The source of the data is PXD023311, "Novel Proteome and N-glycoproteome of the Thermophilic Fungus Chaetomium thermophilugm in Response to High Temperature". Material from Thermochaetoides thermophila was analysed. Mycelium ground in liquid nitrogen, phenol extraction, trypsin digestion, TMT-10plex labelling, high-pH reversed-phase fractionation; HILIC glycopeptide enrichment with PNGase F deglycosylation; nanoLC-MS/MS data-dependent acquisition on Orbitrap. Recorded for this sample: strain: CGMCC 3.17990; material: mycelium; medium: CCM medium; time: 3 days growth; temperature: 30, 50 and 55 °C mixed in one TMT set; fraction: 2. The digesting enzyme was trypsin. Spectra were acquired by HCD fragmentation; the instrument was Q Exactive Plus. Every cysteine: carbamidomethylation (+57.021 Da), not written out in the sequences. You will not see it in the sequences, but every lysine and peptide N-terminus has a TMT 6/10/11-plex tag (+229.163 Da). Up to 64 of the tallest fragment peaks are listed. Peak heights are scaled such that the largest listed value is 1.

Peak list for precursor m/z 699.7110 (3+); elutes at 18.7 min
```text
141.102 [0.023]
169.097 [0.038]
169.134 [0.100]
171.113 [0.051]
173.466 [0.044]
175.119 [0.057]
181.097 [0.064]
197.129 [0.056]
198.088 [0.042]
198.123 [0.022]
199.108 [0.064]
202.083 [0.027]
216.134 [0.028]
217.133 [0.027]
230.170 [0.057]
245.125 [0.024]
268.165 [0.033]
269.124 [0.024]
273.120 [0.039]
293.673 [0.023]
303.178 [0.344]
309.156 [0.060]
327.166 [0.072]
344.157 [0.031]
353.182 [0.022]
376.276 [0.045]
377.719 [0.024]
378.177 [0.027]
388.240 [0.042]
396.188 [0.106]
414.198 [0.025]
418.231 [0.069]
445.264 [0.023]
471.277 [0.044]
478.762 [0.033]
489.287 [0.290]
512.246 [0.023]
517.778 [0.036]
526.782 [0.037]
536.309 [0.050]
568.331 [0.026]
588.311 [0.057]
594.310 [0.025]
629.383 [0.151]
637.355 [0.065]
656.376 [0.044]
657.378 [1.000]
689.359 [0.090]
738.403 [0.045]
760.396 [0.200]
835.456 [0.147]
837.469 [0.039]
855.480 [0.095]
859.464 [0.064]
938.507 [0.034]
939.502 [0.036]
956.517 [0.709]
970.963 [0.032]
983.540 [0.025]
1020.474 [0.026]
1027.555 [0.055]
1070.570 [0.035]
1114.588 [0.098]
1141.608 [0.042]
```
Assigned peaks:
  141.102 internal PA-CO
  169.097 internal PA
  169.134 internal PV-CO
  171.113 internal VA
  175.119 y1
  181.097 internal TP-H2O
  197.129 internal PV
  199.108 internal TP
  230.170 whole tag
  268.165 internal APV
  303.178 y2
  309.156 internal PTQ-H2O
  327.166 internal PTQ
  388.240 b2
  414.198 internal PTQS
  471.277 b3-H2O
  478.762 y9^2
  489.287 b3
  568.331 b4-H2O
  588.311 y5
  594.310 y18^3
  629.383 a5
  657.378 b5
  689.359 y6
  760.396 y7
  837.469 b7-H2O
  855.480 b7
  859.464 y8
  938.507 y9-H2O
  956.517 y9
  983.540 b8
  1027.555 y10
  1070.570 b9
  1114.588 y11
  1141.608 b10
Candidate peptides:
- SATPAPTQSAPVATGIDQR	secure
Modifications: only the fixed ones
Chemical formula: C86[13C]4H150N25[15N]O31
Precursor error: +2.2 ppm
Explained intensity: 78%
Protein match: 3-hydroxy-3-methylglutaryl coenzyme A reductase (CTHT_0055290, G0SBZ0)
Protein positions: 1145-1163
Protein's organism: Chaetomium thermophilum
Residues whose order the peaks leave open: P4-A5, P6-T7, G15-D17